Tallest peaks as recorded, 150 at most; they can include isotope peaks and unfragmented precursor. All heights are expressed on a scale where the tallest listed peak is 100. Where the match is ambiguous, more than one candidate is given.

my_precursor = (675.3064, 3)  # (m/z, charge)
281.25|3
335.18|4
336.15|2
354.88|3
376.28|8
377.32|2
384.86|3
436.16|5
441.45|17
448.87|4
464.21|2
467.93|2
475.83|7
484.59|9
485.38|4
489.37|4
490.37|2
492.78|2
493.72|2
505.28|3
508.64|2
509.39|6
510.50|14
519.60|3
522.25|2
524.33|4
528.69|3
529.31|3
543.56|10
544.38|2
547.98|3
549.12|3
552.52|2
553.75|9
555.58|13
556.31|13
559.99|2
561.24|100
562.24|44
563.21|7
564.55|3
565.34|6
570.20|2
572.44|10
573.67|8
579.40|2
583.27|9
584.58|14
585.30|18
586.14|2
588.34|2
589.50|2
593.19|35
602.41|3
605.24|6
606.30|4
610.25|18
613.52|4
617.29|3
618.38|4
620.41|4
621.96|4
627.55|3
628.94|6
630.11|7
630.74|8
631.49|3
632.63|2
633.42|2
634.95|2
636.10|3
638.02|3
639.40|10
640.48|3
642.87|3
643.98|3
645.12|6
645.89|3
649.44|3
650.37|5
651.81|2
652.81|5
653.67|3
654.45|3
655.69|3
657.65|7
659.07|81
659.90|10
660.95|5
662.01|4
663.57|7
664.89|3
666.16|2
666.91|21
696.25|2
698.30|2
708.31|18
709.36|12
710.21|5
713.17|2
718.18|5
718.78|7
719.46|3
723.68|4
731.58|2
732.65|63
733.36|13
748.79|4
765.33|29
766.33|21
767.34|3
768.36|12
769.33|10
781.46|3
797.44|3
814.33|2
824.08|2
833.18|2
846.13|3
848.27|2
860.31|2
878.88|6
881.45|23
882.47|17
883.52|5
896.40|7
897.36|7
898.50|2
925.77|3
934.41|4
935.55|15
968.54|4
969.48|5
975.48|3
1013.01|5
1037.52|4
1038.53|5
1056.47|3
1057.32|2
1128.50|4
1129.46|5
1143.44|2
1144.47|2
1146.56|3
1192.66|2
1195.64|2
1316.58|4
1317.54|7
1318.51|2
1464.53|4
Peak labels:
y(4): 561.24
b(10)^2+: 659.07
b(11)^2+: 732.65
y(4) isotope: 562.24
y(6): 765.33
b(6): 881.45
y(5): 708.31
b(6) isotope: 882.47
b(6)^2+: 441.45
b(5): 768.36
y(9)^2+: 572.44
b(7)^2+: 484.59
b(9)^2+: 630.74
y(7): 896.40
b(4): 605.24
b(8): 1128.50
y(2): 335.18
b(7): 968.54
b(10): 1316.58
y(8)^2+: 528.69
y(8): 1056.47
y(9): 1143.44
b(4)-NH3: 588.34
y(8) isotope: 1057.32
y(9) isotope: 1144.47
y(3): 464.21
Likeliest peptide: [+229.1629]-NGGFYLSC[+57.0215]MGFPEC[+57.0215]R
Confidence: 0.99
Mods: a TMT 6/10/11-plex tag on the N-terminus, carbamidomethylation on C8 and carbamidomethylation on C14 | Molecular formula: C85[13C]4H131N22[15N]O25S3 | Theoretical neutral mass: 2022.8953 Da | Mass error: +1.0 ppm | Bonds covered: 10 of 14 | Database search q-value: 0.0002 | Source protein: DNA topoisomerase 3-alpha (TOP3A, Q13472) | Protein's organism: Homo sapiens

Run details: Sample species: Homo sapiens. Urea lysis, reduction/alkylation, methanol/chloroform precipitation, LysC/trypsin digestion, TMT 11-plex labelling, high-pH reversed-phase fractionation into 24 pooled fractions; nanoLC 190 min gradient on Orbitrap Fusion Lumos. Sample conditions: run type: fraction series; strain: Jurkat; material: cells; health: T-cell acute lymphoblastic leukemia cell line; time: 4 hours; tmt channels: vehicle (DMSO) x3, ALV1 1 µM, ALV2 1 µM; fraction: 4. Proteins were digested with trypsin. Run on Orbitrap Fusion Lumos, fragmented with CID. The fragment scans are low resolution (about ±0.5 m/z).